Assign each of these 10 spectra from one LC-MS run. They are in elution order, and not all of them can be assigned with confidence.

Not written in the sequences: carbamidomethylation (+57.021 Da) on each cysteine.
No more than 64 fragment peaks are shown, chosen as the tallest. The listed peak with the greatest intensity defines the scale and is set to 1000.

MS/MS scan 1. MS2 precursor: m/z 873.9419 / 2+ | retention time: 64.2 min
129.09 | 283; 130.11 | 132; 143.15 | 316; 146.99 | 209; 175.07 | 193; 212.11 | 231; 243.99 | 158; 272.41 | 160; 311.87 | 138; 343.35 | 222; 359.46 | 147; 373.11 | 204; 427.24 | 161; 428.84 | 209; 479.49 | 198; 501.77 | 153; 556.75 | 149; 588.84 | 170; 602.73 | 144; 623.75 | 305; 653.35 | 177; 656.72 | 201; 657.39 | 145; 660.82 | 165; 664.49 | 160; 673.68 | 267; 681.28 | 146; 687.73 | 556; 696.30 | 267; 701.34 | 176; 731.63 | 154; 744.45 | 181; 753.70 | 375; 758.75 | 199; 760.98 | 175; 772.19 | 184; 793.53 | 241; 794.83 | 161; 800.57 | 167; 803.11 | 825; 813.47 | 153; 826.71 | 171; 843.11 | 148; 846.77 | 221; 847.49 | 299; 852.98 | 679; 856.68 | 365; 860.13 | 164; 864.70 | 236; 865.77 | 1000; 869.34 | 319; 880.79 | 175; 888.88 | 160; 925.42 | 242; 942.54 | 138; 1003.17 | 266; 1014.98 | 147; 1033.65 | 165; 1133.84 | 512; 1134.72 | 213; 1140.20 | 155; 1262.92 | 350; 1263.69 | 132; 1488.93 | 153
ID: (carb)-VVDQETGEDLTEKLK (moderate)
Peak annotations: b1 at 143.15, y12++ at 696.30, y6 at 731.63, y13++ at 753.70, y14++ at 803.11, y7 at 846.77, y10 at 1133.84, y10 isotope at 1134.72, y11 at 1262.92, y13-NH3 at 1488.93

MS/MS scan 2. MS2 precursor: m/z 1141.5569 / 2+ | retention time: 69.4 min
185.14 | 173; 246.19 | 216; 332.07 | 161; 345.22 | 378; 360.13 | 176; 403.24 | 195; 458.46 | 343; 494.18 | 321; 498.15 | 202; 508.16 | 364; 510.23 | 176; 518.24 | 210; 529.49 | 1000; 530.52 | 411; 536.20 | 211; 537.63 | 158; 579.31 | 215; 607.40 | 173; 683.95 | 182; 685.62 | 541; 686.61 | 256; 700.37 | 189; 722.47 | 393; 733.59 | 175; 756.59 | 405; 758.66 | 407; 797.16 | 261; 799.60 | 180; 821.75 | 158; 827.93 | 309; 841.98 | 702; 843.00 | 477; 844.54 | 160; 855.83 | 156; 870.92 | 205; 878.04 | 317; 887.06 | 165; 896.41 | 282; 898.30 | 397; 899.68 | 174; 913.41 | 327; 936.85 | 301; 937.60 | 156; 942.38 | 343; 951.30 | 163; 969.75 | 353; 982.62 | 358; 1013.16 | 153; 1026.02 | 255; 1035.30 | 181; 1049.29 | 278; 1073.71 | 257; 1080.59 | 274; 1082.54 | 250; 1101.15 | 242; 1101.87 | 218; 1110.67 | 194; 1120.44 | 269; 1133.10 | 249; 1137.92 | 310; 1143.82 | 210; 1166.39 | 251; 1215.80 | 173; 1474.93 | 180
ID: VSCM(ox)LDSNGSN(deam)TTAAAGVALVVK (low) / VSCM(ox)LDSN(deam)GSNTTAAAGVALVVK (low)
Same sequence; the site is what is uncertain.
Peak annotations, taking the likeliest candidate: y2 at 246.19, y3 at 345.22, y4 at 458.46, b4 at 494.18, y5 at 529.49, y5 isotope at 530.52, a5 at 579.31, b5 at 607.40, y7 at 685.62, y7 isotope at 686.61, b6 at 722.47, y8 at 756.59, y9 at 827.93, y13 at 1215.80

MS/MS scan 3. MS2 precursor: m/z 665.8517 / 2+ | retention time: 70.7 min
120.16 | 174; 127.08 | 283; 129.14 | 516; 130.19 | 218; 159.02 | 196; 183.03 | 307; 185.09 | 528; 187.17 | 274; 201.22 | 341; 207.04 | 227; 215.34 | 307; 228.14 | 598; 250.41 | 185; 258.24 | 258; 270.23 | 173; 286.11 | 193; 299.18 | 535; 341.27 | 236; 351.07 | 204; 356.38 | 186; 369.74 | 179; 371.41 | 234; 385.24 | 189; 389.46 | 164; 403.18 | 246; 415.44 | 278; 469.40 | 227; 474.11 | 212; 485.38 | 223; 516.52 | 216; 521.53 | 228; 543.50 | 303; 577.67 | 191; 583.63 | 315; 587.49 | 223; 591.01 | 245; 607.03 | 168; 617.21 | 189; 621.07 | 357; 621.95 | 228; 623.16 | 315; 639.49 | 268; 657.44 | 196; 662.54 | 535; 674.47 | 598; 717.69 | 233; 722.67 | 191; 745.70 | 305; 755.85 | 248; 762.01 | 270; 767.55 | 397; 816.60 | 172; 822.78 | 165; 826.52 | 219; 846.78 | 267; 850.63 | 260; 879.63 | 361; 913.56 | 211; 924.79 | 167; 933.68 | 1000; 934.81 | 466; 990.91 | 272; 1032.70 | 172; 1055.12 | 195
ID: (carb)-AIAGETASAIVER (high)
PTMs: carbamylation on the N-terminus
Peak annotations: b2 at 228.14, b3 at 299.18, b4 at 356.38, y3-H2O at 385.24, y3 at 403.18, b5 at 485.38, y4 at 516.52, y5 at 587.49, b7-H2O at 639.49, y6 at 674.47, y7 at 745.70, y8 at 846.78, y10 at 1032.70

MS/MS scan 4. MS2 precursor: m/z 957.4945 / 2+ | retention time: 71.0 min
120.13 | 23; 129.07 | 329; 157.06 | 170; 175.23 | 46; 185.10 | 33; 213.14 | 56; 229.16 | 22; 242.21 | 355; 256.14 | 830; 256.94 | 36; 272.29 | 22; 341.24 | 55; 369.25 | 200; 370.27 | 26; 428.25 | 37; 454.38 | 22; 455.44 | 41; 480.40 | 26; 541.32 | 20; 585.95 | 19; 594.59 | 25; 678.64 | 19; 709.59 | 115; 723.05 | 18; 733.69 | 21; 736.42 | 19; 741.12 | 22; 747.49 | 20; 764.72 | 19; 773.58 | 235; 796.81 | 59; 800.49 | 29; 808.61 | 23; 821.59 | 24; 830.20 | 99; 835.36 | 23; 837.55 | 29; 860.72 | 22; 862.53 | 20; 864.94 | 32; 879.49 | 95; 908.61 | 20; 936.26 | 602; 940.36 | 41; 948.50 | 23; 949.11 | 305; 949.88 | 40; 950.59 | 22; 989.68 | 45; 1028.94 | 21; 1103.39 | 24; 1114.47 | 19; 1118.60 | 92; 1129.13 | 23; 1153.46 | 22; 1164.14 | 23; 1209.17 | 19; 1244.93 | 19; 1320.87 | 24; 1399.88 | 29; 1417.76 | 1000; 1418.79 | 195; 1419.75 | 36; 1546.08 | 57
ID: (carb)-LVLKPSDEEVNETLER (high)
PTMs: carbamylation on the N-terminus
Peak annotations: a1 at 129.07, b1 at 157.06, y1 at 175.23, b2 at 256.14, a3 at 341.24, b3 at 369.25, b3 isotope at 370.27, b4-NH3 at 480.40, b5 at 594.59, y12++ at 709.59, y13++ at 773.58, y14++ at 830.20, y7 at 860.72, y15++ at 879.49, b8-NH3 at 908.61, precursor-H2O++ at 948.50, y8 at 989.68, y9 at 1118.60, y11 at 1320.87, y12-H2O at 1399.88, y12 at 1417.76, y12 isotope at 1418.79

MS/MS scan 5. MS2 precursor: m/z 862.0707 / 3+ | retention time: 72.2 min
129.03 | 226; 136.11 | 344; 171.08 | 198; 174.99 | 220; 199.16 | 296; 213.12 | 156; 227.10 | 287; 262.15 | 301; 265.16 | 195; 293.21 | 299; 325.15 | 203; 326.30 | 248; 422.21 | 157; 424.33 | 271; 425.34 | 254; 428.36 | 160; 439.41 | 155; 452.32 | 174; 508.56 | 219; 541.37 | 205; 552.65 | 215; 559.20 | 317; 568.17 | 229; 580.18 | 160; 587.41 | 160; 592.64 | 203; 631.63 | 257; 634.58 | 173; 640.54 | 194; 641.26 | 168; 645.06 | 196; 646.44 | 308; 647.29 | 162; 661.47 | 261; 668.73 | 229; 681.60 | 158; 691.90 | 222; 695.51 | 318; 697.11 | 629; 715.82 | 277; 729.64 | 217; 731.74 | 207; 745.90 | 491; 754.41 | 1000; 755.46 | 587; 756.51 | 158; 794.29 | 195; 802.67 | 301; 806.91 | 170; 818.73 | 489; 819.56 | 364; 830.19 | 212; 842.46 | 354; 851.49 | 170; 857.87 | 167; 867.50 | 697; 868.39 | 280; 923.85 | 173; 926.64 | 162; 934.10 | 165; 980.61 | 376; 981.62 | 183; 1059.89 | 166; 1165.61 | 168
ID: YEMLGKEGQEPEVLLIGCCDSR picked at isotope +1 (very high)
PTMs: only the fixed ones
Peak annotations: imm(Y) at 136.11, y2 at 262.15, a2 at 265.16, b2 at 293.21, b3 at 424.33, y11++ at 661.47, b13++ at 745.90, y6 at 754.41, y6 isotope at 755.46, b14++ at 802.67, b7 at 851.49, y7 at 867.50, y7 isotope at 868.39, y8 at 980.61, y8 isotope at 981.62, b10 at 1165.61

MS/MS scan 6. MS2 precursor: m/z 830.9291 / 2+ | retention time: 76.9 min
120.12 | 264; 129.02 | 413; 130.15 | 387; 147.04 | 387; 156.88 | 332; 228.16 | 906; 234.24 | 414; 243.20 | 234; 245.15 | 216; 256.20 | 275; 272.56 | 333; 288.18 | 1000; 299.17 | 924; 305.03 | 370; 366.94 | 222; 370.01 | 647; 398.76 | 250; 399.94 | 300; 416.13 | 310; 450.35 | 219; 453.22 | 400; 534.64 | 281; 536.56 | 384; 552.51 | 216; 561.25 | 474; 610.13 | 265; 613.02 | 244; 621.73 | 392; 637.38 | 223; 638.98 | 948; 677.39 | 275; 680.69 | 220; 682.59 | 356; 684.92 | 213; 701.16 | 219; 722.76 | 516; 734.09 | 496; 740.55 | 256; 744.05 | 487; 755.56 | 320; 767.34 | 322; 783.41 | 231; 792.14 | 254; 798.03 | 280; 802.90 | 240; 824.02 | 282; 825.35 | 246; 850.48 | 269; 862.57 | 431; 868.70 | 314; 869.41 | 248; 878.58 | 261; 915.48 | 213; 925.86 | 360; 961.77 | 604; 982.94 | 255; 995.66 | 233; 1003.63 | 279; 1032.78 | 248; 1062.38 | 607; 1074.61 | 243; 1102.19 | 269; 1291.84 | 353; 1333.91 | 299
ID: (carb)-IAAATQTVQEATQASK (high)
PTMs: carbamylation on the N-terminus
Peak annotations: a1 at 129.02, y1 at 147.04, b1 at 156.88, b2 at 228.16, y2 at 234.24, b3 at 299.17, y3 at 305.03, b4 at 370.01, b5-H2O at 453.22, y12-H2O++ at 637.38, y7 at 734.09, y8 at 862.57, y10 at 1062.38, y12 at 1291.84

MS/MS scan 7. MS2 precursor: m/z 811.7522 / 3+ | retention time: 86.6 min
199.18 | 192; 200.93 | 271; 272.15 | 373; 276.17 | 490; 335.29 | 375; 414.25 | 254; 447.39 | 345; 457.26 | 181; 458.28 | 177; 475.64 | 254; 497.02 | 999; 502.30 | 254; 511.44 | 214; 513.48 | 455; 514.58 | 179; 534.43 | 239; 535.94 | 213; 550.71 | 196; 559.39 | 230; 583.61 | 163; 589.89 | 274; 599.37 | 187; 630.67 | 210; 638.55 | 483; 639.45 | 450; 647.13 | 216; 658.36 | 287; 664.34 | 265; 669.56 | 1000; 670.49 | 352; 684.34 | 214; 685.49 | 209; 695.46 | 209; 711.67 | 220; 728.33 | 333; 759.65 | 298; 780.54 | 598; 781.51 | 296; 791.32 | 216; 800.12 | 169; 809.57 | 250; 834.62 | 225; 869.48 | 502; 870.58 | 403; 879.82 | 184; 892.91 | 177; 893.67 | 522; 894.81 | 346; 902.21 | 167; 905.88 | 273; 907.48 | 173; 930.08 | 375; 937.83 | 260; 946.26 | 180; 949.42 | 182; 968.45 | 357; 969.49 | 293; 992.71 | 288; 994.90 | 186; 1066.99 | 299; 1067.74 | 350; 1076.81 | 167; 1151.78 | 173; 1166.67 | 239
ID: (carb)-DVRVPGILVDCVVVAEPEMHR (low)
Peak annotations: y5++ at 335.29, b3 at 414.25, b8++ at 447.39, b9++ at 497.02, b4 at 513.48, b4 isotope at 514.58, y9++ at 534.43, y15+++ at 589.89, y5 at 669.56, y5 isotope at 670.49, b12++ at 684.34, b7 at 780.54, b7 isotope at 781.51, b15-H2O++ at 809.57, y7 at 869.48, b8 at 893.67, b8 isotope at 894.81, y8 at 968.45, b9 at 992.71, y9 at 1067.74, y10 at 1166.67

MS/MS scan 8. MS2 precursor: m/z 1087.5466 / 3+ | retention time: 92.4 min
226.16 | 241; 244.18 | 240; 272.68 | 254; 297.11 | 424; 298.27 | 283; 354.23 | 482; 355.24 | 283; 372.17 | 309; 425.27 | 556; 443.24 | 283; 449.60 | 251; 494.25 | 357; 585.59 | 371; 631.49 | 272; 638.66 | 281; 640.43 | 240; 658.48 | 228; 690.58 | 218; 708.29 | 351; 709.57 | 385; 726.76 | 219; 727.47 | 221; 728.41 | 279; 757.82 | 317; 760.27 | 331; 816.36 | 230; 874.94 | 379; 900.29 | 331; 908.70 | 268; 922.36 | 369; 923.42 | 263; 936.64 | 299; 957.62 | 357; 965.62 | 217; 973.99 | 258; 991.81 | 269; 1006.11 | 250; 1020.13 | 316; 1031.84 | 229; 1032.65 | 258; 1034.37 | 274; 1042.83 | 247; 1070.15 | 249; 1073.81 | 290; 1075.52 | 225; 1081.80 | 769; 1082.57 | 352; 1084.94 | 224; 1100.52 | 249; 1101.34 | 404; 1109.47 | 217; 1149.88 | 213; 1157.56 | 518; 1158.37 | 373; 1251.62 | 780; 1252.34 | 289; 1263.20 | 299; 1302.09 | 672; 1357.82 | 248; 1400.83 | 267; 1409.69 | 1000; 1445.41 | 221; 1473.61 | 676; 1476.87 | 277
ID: AATAGASQTGMLTGLDALLTLQGQ(deam)DGADAQKER (very low) / AATAGASQTGMLTGLDALLTLQ(deam)GQDGADAQKER (very low) / AATAGASQTGMLTGLDALLTLQGQDGADAQ(deam)KER (very low) / AATAGASQTGMLTGLDALLTLQGQDGADAQKER picked at isotope +1 (very low)
Peak annotations, taking the likeliest candidate: b3-H2O at 226.16, b3 at 244.18, b4-H2O at 297.11, b5-H2O at 354.23, b5 at 372.17, b6-H2O at 425.27, b6 at 443.24, y5 at 631.49, b8-H2O at 640.43, b8 at 658.48, y6-H2O at 728.41, b10 at 816.36, y18++ at 965.62, precursor-H2O+++ at 1081.80, y10-H2O at 1100.52, y21++ at 1101.34, y22++ at 1157.56, y24++ at 1251.62, y25++ at 1302.09, y27-H2O++ at 1400.83, y27++ at 1409.69, y28++ at 1445.41, y29++ at 1473.61

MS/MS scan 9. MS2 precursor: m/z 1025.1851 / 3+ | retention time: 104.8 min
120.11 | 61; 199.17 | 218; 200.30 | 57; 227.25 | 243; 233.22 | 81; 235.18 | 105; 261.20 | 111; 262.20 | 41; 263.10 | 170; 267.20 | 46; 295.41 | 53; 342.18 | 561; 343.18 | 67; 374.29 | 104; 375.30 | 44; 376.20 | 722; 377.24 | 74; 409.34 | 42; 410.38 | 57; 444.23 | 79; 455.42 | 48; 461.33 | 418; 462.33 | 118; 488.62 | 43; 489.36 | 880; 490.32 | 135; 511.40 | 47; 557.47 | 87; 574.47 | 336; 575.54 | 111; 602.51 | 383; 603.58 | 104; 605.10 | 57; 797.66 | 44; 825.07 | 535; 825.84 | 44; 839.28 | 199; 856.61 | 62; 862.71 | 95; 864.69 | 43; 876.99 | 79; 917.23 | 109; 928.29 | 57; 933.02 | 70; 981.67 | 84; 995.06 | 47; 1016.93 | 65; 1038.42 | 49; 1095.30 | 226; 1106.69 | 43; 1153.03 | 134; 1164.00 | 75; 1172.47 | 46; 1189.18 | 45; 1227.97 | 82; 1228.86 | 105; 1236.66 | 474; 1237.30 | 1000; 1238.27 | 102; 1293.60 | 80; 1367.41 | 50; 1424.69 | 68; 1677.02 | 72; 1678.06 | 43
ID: LLDFLPANNIEGVPEIESFDDVN(deam)RLDK (low) / LLDFLPAN(deam)NIEGVPEIESFDDVNRLDK (very low) / LLDFLPANN(deam)IEGVPEIESFDDVNRLDK (very low)
Same sequence; the site is what is uncertain.
Peak annotations, taking the likeliest candidate: imm(F) at 120.11, a2 at 199.17, b2 at 227.25, b3 at 342.18, a4 at 461.33, b4 at 489.36, b4 isotope at 490.32, a5 at 574.47, b5 at 602.51, b5 isotope at 603.58, y22+++ at 825.07, y14++ at 839.28, y23+++ at 862.71, y16++ at 917.23, b17++ at 933.02, y19++ at 1095.30, y20++ at 1153.03, y22-H2O++ or y22-NH3++ at 1227.97, y22++ at 1236.66, y23++ at 1293.60

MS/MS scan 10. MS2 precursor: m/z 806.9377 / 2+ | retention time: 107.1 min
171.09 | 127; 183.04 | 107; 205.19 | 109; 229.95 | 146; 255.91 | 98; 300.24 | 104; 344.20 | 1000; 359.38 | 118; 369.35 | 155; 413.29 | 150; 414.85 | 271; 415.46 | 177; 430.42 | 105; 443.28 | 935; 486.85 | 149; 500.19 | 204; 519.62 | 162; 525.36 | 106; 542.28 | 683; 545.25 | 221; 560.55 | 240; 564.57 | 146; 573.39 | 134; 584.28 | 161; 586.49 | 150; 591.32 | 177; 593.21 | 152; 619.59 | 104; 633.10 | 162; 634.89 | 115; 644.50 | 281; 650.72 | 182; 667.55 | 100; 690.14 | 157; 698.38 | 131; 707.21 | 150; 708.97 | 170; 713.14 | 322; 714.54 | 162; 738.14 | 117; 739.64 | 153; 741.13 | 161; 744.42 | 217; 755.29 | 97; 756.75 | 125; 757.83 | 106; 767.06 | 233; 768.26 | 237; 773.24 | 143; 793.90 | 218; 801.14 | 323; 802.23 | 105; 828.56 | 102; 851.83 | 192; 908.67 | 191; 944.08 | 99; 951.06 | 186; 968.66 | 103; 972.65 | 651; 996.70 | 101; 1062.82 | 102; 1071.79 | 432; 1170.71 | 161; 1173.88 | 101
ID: (carb)-GADGVVVGSALVDALAR (high)
PTMs: carbamylation on the N-terminus
Peak annotations: b4 at 344.20, y3 at 359.38, y4-NH3 at 413.29, y8++ at 414.85, y4 at 430.42, b5 at 443.28, y10++ at 486.85, b6 at 542.28, y5 at 545.25, y6 at 644.50, b8 at 698.38, y8 at 828.56, y10 at 972.65, y11 at 1071.79, y12 at 1170.71

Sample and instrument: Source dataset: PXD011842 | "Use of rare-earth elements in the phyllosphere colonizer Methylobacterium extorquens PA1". The sample was sourced from Methylorubrum extorquens PA1. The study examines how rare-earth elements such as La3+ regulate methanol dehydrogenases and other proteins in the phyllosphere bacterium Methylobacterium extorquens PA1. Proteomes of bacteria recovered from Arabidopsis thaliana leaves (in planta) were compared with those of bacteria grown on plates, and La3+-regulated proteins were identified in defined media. Experimental condition: strain: PA1; material: bacterial cells. Digestion was done with trypsin. Instrument: Orbitrap Fusion; fragmentation: HCD. Fragment masses are of low resolution, good to about 0.5 m/z.